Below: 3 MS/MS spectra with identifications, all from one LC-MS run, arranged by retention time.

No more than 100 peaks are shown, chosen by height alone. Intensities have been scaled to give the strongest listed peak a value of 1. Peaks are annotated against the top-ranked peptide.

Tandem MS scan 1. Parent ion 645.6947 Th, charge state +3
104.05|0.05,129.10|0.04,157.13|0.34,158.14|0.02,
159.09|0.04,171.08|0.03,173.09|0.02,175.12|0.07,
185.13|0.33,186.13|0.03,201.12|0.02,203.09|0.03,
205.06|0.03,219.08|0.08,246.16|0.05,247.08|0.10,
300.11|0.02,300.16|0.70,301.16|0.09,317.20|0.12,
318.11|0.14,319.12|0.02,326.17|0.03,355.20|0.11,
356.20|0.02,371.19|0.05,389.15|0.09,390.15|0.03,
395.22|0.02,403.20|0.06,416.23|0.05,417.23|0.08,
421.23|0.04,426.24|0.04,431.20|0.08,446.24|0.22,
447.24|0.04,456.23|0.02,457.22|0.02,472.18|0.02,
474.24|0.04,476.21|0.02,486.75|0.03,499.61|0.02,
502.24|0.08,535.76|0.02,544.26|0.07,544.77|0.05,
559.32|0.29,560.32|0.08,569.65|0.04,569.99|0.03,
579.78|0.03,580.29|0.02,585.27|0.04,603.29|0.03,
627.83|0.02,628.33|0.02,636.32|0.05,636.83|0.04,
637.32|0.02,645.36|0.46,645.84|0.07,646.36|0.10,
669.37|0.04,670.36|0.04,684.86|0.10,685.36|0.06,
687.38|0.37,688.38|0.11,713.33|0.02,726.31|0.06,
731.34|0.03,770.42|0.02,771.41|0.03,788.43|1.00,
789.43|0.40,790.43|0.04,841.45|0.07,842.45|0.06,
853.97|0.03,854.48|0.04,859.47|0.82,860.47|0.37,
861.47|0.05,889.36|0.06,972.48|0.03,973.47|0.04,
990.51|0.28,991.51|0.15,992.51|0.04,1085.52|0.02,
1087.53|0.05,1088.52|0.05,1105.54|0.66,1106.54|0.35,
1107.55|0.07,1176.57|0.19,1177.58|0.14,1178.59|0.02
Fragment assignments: 175.12 y1 +R, 628.33 y5, 486.75 y8(2+) +GMR, 636.32 y11(2+) +GEL, 684.86 y12(2+) +P, 853.97 y15(2+) +PLK, 569.65 y15(3+), 326.17 b3 +EVP, 627.83 y11-NH3(2+), 417.23 b8-NH3(2+), 201.12 a2, 104.05 immonium M, 569.99 y15(3+) M+1, 636.83 y11(2+) M+1, 637.32 y11(2+) M+2, 685.36 y12(2+) M+1, 854.48 y15(2+) M+1
Likeliest peptide: EVPLKPGELGMRPDQLR
Chance of being right: 90%

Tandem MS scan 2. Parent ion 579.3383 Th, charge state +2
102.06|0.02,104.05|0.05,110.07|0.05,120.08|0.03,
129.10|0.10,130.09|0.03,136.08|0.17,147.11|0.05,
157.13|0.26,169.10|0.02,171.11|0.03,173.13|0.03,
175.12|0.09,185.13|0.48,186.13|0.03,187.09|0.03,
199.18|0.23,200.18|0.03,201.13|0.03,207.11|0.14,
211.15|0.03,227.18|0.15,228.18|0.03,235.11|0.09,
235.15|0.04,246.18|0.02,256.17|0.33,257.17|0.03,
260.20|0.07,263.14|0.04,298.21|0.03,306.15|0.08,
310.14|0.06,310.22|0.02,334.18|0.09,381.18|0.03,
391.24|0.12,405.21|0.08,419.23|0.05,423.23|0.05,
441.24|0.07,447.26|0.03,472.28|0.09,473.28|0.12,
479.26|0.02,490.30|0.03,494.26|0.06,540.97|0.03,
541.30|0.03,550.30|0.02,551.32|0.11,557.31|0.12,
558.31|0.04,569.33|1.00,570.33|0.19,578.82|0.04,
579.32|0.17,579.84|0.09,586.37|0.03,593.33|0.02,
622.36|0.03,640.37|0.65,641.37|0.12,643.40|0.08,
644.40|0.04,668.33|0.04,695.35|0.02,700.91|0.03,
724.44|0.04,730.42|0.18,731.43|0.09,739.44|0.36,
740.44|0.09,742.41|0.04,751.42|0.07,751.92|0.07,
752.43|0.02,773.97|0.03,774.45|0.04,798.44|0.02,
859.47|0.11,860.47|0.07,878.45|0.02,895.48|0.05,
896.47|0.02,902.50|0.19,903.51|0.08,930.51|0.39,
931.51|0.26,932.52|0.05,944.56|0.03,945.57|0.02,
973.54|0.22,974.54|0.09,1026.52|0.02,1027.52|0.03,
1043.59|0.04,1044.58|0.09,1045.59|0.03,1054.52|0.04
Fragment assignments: 147.11 y1 +K, 260.20 y2 +L, 472.28 y4 +PD, 569.33 y5 +P, 640.37 y6 +A, 739.44 y7 +V, 902.50 y8 +Y, 973.54 y9 +A, 1044.58 y10 +A, 185.13 b2 +LA, 256.17 b3 +A, 419.23 b4 +Y, 129.10 y1-H2O, 130.09 y1-NH3, 551.32 y5-H2O, 622.36 y6-H2O, 157.13 a2, 391.24 a4, 169.10 int. AP, 171.11 int. VA, 235.15 int. YV-CO, 263.14 int. YV, 306.15 int. AAY, 310.14 int. PPD, 334.18 int. AYV, 381.18 int. APPD, 405.21 int. AAYV, 423.23 int. PPDL, 136.08 immonium Y, 186.13 b2 M+1, 257.17 b3 M+1, 570.33 y5 M+1, 641.37 y6 M+1, 740.44 y7 M+1, 903.51 y8 M+1, 974.54 y9 M+1, 1045.59 y10 M+1
Likeliest peptide: LAAYVAPPDLK
Chance of being right: 99%
Probable co-eluting peptide: ILAESGIGAGLR [z=2] - 175.12 y1, 227.18 b2, 298.21 b3, 473.28 y5, 586.37 y6, 730.42 y8, 859.47 y9, 930.51 y10, 1043.59 y11

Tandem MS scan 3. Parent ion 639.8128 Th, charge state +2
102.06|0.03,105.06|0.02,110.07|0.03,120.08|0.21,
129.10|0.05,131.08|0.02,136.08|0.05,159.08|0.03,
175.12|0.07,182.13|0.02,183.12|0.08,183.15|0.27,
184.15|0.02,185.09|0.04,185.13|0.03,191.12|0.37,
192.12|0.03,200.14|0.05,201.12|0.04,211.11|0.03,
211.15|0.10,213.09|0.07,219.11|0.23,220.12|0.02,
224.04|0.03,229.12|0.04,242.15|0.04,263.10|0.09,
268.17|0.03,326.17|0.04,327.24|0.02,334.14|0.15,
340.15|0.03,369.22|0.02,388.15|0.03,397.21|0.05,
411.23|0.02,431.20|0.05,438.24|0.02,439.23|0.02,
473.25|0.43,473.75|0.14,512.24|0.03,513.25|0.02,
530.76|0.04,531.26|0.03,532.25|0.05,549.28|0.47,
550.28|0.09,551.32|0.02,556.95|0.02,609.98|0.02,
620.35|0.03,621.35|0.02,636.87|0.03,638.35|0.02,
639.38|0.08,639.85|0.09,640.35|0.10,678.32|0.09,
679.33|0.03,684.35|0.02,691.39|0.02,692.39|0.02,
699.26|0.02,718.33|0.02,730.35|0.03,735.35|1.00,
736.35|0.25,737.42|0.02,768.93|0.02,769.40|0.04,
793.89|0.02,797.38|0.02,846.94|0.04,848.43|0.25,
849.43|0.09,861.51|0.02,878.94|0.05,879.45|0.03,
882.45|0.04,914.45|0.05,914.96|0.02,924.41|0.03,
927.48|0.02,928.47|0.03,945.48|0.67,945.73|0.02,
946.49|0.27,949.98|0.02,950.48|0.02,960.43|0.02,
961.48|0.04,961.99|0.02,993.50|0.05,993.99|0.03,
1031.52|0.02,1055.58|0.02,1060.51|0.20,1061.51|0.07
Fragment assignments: 175.12 y1 +R, 549.28 y4 +PNY, 678.32 y5 +E, 735.35 y6 +G, 848.43 y7 +I, 945.48 y8 +P, 473.25 y8(2+), 1060.51 y9 +D, 530.76 y9(2+), 219.11 b2 +AF, 334.14 b3 +D, 431.20 b4 +P, 730.35 b7 +IGE, 532.25 y4-NH3, 927.48 y8-H2O, 924.41 b9-NH3, 191.12 a2, 183.15 int. PI-CO, 185.09 int. DP-CO, 211.15 int. PI, 213.09 int. DP, 263.10 int. FD, 268.17 int. PIG, 326.17 int. DPI, 397.21 int. PIGE, 102.06 immonium E, 120.08 immonium F, 136.08 immonium Y, 184.15 int. PI-CO M+1, 192.12 a2 M+1, 220.12 b2 M+1, 473.75 y8(2+) M+1, 531.26 y9(2+) M+1, 550.28 y4 M+1, 679.33 y5 M+1, 736.35 y6 M+1, 849.43 y7 M+1, 946.49 y8 M+1, 1061.51 y9 M+1
Likeliest peptide: AFDPIGEPNYR
Chance of being right: 99%

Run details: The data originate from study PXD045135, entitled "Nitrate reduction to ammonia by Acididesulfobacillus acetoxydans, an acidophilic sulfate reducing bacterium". The biological source of the sample is Acididesulfobacillus acetoxydans. Sample details: strain: DSM 29876; material: cells; medium: anoxic basal medium with glycerol and yeast extract; time: mid-exponential phase; treatment: nitrate as electron acceptor (20 mM nitrate). The protease used was trypsin. The spectra come from Orbitrap Exploris 480, and fragmentation was by HCD.